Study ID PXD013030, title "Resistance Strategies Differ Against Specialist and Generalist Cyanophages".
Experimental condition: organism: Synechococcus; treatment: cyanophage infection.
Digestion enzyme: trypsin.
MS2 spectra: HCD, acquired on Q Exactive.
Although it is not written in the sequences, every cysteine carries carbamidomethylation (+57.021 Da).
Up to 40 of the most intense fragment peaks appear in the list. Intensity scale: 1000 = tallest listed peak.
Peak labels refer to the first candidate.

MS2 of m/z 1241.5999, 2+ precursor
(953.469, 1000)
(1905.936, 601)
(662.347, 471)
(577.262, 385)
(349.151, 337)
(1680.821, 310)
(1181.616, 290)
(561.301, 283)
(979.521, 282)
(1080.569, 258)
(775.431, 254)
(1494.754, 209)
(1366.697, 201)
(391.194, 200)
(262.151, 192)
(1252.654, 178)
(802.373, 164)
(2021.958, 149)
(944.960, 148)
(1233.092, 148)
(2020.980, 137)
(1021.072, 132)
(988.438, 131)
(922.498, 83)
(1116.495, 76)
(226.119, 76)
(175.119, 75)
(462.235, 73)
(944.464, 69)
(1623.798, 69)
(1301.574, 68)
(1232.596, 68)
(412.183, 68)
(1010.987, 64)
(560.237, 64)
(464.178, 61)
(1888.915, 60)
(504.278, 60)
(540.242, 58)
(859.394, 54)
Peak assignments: {"y1+ +R": 175.119, "y2+ +S": 262.151, "y3+ +E": 391.194, "y4+ +L": 504.278, "y5+ +G": 561.301, "y6+ +T": 662.347, "y7+ +I": 775.431, "y8+ +F": 922.498, "y9+ +G": 979.521, "y10+ +T": 1080.569, "y11+ +T": 1181.616, "y12+ +A": 1252.654, "y13+ +N": 1366.697, "y14+ +Q": 1494.754, "y15+ +E": 1623.798, "y16+ +G": 1680.821, "y18+ +PQ": 1905.936, "y18++": 953.469, "y19++ +D": 1010.987, "b3+ +YGQ": 349.151, "b4+ +L": 462.235, "b5+ +D": 577.262, "b7+ +PQ": 802.373, "b8+ +G": 859.394, "b9+ +E": 988.438, "b10+ +Q": 1116.495, "b12+ +NA": 1301.574, "y18-NH3+": 1888.915, "y18-H2O++": 944.464, "y18-NH3++": 944.960, "b5-NH3+": 560.237, "precursor-H2O++": 1232.596, "precursor-NH3++": 1233.092, "int. PQ": 226.119, "int. PQGE": 412.183, "int. PQGEQ": 540.242}
Assignment: YGQLDPQGEQNATTGFITGLESR (0.99)
Modifications: none
Chemical formula: C106H164N30O39
Theoretical neutral mass: 2481.1772 Da
Matched intensity: 94%
Cleavages seen: 19 of 22
Neutral mass: 2481.185 Da
Residues whose order the peaks leave open: Y1-Q3, P6-Q7